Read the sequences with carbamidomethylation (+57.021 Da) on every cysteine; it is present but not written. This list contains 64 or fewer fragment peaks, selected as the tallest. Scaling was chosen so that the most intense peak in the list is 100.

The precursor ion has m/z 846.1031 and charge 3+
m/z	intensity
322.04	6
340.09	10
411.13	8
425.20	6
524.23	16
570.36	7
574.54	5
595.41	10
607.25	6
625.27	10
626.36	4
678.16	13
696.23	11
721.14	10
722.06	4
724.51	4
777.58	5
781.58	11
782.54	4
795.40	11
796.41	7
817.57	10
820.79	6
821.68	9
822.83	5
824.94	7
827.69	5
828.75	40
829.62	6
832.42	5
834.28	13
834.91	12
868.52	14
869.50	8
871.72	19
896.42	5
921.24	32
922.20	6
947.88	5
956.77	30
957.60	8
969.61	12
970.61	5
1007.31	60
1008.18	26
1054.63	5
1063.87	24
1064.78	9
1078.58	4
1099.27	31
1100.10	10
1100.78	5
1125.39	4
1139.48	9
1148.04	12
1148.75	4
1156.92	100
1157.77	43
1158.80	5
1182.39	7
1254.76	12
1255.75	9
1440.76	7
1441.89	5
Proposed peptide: SHDALTAVTSLSVDK(ac)TSGEK(ac)HLR (very likely)
Molecular formula: C107H178N32O39 | Explained intensity: 69% | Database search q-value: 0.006 | Stretches of unproven order: S10-L11, S12-V13, L22-R23
Fragment assignments:
mz,ion
340.09,b3
411.13,b4
425.20,y3
524.23,b5
570.36,y9²⁺
595.41,y4
607.25,b6-H2O
625.27,b6
626.36,b6 13C
696.23,b7
721.14,y12²⁺
724.51,y5
781.58,y6
782.54,y6 13C
795.40,b8
796.41,b8 13C
817.57,y22³⁺
834.91,b16²⁺
868.52,y7
869.50,y7 13C
871.72,y15²⁺
896.42,b9
921.24,y16²⁺
956.77,y17²⁺
969.61,y8
970.61,y8 13C
1007.31,y18²⁺
1054.63,y19-H2O²⁺
1063.87,y19²⁺
1078.58,b11-H2O
1099.27,y20²⁺
1125.39,b21²⁺
1139.48,y9
1148.04,y21-H2O²⁺ or y21-NH3²⁺
1156.92,y21²⁺
1254.76,y10
1255.75,y10 13C
1440.76,y12
1441.89,y12 13C

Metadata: Digest: trypsin. MS2 spectra: CID, acquired on LTQ Orbitrap Elite. Expect fragment mass errors of up to 0.5 m/z.